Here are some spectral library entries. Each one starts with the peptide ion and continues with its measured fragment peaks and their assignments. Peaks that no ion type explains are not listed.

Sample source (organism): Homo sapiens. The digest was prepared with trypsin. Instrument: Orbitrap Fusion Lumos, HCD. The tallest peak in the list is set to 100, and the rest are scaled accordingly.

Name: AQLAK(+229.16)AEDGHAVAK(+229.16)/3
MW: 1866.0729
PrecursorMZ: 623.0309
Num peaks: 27
110.071 32 imm(H)
183.076 14 b2-17
195.087 10 internal GH
200.103 30 b2
230.170 56 intact tag
266.124 9 internal GHA
313.187 11 b3
376.276 40 y1
377.743 11 y5(2+)
447.313 92 y2
542.387 8 internal LAK(+229.16)
546.382 94 y3
617.025 11 parent-18(3+)
617.418 100 y4
625.839 33 b10(2+)
661.357 25 b11(2+)
710.892 8 b12(2+)
741.480 14 b5
777.954 15 y11(2+)
811.497 12 y6
812.513 11 b6
834.495 19 y12(2+)
926.524 10 y7
941.554 11 b7
1056.587 29 b8
1113.607 25 b9
1126.611 8 y9
Confidence in the match: high

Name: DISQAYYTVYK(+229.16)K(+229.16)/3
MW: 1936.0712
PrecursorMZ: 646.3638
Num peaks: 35
136.076 22 imm(Y)
198.087 4 internal SQ-18
200.102 4 internal QA
201.123 100 a2
207.112 6 internal AY-28
216.098 34 internal SQ
229.118 19 b2
230.170 28 intact tag
235.108 4 internal AY
269.124 4 internal SQA-18
287.135 20 internal SQA
298.140 4 b3-18
316.146 4 b3
367.271 7 y2(2+)
376.276 21 y1
448.803 26 y3(2+)
498.336 20 y4(2+)
515.246 8 b5
548.860 43 y5(2+)
621.387 4 y6-18(2+)
630.392 57 y6(2+)
630.893 66 y6(2+)+i
702.924 4 y7-18(2+)
711.922 43 y7(2+)
712.424 70 y7(2+)+i
733.530 8 y2
738.936 3 y8-17(2+)
747.441 32 y8(2+)
802.958 4 y9-17(2+)
803.459 8 y9-17(2+)+i
854.982 8 y10(2+)
896.594 14 y3
995.664 7 y4
1096.707 10 y5
1259.760 4 y6
Confidence in the match: high

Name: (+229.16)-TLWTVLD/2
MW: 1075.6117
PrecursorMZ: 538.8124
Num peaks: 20
134.045 2 y1
159.091 2 imm(W)
173.128 2 internal TV-28
185.165 4 internal VL-28
201.123 1 internal TV
213.160 2 internal VL
230.170 4 intact tag
247.129 24 y2
303.222 1 a1
331.218 10 b1
416.307 3 a2
426.292 1 b2-18
444.302 24 b2
630.380 35 b3
703.433 9 a4
713.417 74 b4-18
731.428 100 b4
802.500 11 a5
812.485 22 b5-18
830.495 36 b5
Confidence in the match: high